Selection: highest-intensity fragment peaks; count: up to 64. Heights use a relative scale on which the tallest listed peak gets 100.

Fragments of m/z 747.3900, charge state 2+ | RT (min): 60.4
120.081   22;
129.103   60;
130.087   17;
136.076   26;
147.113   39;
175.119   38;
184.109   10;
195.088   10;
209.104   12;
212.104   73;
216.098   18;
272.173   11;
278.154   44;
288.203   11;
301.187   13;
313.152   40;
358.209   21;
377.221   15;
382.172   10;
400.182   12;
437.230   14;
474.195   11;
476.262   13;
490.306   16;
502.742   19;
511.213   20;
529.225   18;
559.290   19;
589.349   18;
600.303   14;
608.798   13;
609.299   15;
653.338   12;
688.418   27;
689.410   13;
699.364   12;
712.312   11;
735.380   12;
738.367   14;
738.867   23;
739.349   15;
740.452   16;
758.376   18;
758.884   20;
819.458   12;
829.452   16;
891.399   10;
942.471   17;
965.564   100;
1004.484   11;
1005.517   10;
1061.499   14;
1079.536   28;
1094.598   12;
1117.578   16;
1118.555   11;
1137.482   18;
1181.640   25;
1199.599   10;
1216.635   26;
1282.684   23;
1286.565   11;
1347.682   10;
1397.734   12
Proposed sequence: PNTSEPQHLLVMK (confidence 0.99)
PTMs: none; Chemical formula: C65H108N18O20S; Theoretical neutral mass: 1492.7708 Da; Share of listed intensity explained: 60%; Species: Homo sapiens
Ions assigned: [(129.103, "y(1)-H2O"), (130.087, "y(1)-NH3"), (147.113, "y(1)"), (184.109, "a(2)"), (212.104, "b(2)"), (216.098, "internal NT"), (278.154, "y(2)"), (313.152, "b(3)"), (377.221, "y(3)"), (382.172, "b(4)-H2O"), (400.182, "b(4)"), (476.262, "internal PQHL"), (490.306, "y(4)"), (502.742, "b(9)++"), (511.213, "b(5)-H2O"), (529.225, "b(5)"), (559.290, "b(10)++"), (589.349, "internal PQHLL"), (600.303, "b(11)-NH3++"), (688.418, "internal PQHLLV"), (740.452, "y(6)"), (891.399, "b(8)"), (965.564, "y(8)"), (1004.484, "b(9)"), (1094.598, "y(9)"), (1117.578, "b(10)"), (1181.640, "y(10)"), (1199.599, "b(11)-NH3"), (1216.635, "b(11)"), (1282.684, "y(11)"), (1347.682, "b(12)")]

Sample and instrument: The biological material was derived from Homo sapiens. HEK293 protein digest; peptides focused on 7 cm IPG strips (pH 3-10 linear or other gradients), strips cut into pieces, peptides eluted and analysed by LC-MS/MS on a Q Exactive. Recorded for this sample: run type: fraction series; strain: HEK293; material: cells; dose: 250 µg peptide; fraction: 06. Tandem mass spectra were obtained by HCD.